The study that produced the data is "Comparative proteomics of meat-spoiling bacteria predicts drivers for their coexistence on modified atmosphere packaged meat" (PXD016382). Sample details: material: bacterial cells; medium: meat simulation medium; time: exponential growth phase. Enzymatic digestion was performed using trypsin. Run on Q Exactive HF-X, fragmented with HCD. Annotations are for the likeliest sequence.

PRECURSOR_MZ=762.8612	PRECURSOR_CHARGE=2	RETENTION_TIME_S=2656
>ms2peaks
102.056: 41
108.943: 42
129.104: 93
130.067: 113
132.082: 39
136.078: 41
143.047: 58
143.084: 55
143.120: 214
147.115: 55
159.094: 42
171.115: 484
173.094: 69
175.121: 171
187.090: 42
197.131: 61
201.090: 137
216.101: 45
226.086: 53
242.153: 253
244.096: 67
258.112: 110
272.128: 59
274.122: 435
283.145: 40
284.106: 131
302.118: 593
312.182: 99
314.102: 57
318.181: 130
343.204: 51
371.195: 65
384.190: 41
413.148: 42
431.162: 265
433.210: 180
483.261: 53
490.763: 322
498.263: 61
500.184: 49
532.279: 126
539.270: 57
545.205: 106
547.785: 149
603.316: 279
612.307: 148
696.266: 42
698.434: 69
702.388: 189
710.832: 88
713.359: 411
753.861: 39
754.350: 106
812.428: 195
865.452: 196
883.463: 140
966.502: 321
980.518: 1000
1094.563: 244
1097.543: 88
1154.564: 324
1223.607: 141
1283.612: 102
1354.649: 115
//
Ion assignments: {"980.518": "y8", "302.118": "b2", "274.122": "a2", "713.359": "y5", "490.763": "y8 2+", "431.162": "b3", "1094.563": "y9", "865.452": "y7-H2O", "812.428": "y6", "175.121": "y1", "547.785": "y9 2+", "612.307": "y4", "1223.607": "y10", "883.463": "y7", "284.106": "b2-H2O", "545.205": "b4", "754.350": "parent-NH3 2+", "312.182": "y2", "244.096": "int(EN)", "498.263": "y3", "539.270": "y9-NH3 2+", "226.086": "int(EN-H2O)", "483.261": "int(PAVTN)", "216.101": "int(TN)", "696.266": "b6-NH3", "413.148": "b3-H2O", "159.094": "Imm-W", "102.056": "Imm-E", "283.145": "int(NPA)", "753.861": "parent-H2O 2+"}
Call: DWENPAVTNWHR
Confidence: 99%
Formula: C68H93N21O20 | Calculated monoisotopic mass: 1523.6906 Da | Intensity explained: 56% | Cleavages seen: 10 of 11 | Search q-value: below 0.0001 | From protein: beta-galactosidase (KIJ07_03310, A0ABS7V254) | Position in protein: 12-23 | Protein's organism: Leuconostoc gelidum
Another precursor seems to contribute: VAAEGMTYVAVDGNK, 2+, precursor 762.88. Ions: y1 147.115, b2 171.115, b3 242.153, y3 318.181, b4 371.195, y4 433.210, y5 532.279, y6 603.316, y7 702.388, y9 966.502, y10 1097.543, y11 1154.564, y12 1283.612, y13 1354.649